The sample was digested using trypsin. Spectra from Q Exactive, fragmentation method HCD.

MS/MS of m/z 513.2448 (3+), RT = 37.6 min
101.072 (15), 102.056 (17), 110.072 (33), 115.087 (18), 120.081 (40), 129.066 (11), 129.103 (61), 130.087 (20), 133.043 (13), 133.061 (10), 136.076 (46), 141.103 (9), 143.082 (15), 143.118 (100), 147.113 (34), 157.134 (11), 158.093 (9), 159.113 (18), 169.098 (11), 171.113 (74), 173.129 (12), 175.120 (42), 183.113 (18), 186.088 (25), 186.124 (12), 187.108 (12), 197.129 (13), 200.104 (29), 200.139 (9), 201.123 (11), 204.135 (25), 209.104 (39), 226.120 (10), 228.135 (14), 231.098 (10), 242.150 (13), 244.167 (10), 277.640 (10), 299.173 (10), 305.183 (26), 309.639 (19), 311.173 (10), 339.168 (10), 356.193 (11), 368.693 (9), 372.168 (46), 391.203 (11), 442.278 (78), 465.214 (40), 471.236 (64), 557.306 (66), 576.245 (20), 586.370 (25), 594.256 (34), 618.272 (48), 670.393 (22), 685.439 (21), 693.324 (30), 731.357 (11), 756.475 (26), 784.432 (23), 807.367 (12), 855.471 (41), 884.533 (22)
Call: AHYVM[Oxidation]LNVEC[Carbamidomethyl]TGK
Match probability: 0.99
Molecular formula: C65H104N18O21S2
Precursor error: +4.0 ppm
Bond coverage: 11 of 12
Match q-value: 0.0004
Measured neutral mass: 1536.713 Da
Residues the ladder does not order: A1-H2
Assignments: 147.113 y1, 204.135 y2, 305.183 y3, 465.214 y4, 594.256 y5, 693.324 y6, 807.367 y7, 209.104 b2, 372.168 b3, 471.236 b4, 618.272 b5, 309.639 b5++, 731.357 b6, 129.103 y1-H2O, 130.087 y1-NH3, 186.124 y2-H2O, 187.108 y2-NH3, 576.245 y5-H2O, 102.056 immonium E, 110.072 immonium H, 133.043 immonium C(cam), 136.076 immonium Y